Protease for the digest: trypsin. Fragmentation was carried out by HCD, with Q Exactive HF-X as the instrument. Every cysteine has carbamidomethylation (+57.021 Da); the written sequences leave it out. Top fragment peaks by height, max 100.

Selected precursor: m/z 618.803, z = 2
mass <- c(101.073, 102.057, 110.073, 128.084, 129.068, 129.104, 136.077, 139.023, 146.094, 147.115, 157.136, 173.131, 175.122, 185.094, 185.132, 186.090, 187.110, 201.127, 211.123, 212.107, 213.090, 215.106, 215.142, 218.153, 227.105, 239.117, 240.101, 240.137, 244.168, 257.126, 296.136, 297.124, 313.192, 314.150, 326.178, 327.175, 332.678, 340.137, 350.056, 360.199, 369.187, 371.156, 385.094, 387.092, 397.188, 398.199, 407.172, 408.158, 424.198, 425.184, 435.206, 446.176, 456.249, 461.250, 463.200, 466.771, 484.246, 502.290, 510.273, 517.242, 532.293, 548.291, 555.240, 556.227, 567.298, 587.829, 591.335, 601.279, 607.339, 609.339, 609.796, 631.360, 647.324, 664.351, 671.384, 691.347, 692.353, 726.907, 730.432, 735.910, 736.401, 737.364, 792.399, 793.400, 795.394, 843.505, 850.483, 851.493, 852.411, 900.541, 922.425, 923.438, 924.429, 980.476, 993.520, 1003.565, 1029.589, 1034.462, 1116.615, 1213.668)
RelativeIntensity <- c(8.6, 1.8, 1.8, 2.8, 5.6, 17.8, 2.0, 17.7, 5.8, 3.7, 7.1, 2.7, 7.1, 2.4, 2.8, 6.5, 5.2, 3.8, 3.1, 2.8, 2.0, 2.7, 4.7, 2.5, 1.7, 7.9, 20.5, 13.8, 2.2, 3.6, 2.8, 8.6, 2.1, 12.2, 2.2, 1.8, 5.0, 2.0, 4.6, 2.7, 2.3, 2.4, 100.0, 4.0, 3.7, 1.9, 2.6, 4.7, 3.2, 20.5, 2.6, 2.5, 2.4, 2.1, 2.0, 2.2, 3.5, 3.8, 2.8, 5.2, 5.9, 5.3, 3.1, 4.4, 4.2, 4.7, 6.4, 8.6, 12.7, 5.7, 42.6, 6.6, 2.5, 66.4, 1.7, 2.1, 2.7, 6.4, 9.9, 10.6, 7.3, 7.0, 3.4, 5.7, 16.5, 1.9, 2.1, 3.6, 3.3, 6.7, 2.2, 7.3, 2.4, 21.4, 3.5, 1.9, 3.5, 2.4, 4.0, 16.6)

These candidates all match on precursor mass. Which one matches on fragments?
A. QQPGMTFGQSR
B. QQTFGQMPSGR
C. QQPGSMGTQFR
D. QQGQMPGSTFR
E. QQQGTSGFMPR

D
b and y ions matched to peaks: 3 for A, 3 for B, 3 for C, 10 for D and 6 for E.

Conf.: very strong, 99%
Identified fragments:
a(1): 101.07
y(1): 175.12
b(2)-H2O: 239.12
b(2)-NH3: 240.10
b(2): 257.13
b(3)-H2O: 296.14
b(3)-NH3: 297.12
b(3): 314.15
y(6) 2+: 332.68
y(7) 2+: 398.20
b(4)-H2O: 424.20
b(4)-NH3: 425.18
y(4): 510.27
b(5)-H2O: 555.24
b(5)-NH3: 556.23
y(5): 567.30
prec-H2O 2+: 609.80
y(6)-NH3: 647.32
y(6): 664.35
y(7): 795.39
y(9): 980.48